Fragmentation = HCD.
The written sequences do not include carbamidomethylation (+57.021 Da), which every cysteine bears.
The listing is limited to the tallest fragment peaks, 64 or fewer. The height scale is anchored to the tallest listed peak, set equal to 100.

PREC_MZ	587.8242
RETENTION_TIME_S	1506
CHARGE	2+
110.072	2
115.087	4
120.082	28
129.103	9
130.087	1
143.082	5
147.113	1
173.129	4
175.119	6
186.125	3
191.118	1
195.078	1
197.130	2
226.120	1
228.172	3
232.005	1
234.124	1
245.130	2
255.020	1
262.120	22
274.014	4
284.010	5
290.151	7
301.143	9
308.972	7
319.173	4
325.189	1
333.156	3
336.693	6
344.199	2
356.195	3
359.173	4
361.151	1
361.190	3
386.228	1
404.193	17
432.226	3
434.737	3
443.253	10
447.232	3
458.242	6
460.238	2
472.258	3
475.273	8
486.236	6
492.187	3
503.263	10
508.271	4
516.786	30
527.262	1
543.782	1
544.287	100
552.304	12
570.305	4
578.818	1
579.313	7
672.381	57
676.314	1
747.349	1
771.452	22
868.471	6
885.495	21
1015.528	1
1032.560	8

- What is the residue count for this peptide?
  Length: 11 residues.

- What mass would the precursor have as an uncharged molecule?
  M = (m/z − 1.00728) × 2 = 1173.634 Da.

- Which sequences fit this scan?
  AAFNVKPQGSR [very strong]

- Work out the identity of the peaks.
  a2 115.087 | immonium F 120.082 | b2 143.082 | y1 175.119 | int(PQ) 226.120 | int(VK) 228.172 | int(FN-CO) 234.124 | int(FN) 262.120 | b3 290.151 | y3 319.173 | int(AFN) 333.156 | y6(2+) 336.693 | b7-NH3(2+) 356.195 | int(FNV) 361.190 | y7(2+) 386.228 | b4 404.193 | int(AFNV) 432.226 | y8-NH3(2+) 434.737 | y8(2+) 443.253 | y4 447.232 | b5-NH3 486.236 | b5 503.263 | y9-NH3(2+) 508.271 | y9(2+) 516.786 | y5-NH3 527.262 | y10-NH3(2+) 543.782 | y5 544.287 | y10(2+) 552.304 | prec-H2O(2+) 578.818 | prec-NH3(2+) 579.313 | y6 672.381 | y7 771.452 | y8-NH3 868.471 | y8 885.495 | y9-NH3 1015.528 | y9 1032.560

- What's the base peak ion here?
  For m/z 544.287, the assignment is y5: the last 5 residues (PQGSR), charge 1+.

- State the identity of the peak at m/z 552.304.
  Identity of m/z 552.304: y10(2+) - the last 10 residues (AFNVKPQGSR), charge 2+.

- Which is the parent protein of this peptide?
  Mitochondrial intermediate peptidase (MIPEP, Q99797), residues 45 to 55.

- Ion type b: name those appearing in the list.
  b2, b3, b4 and b5.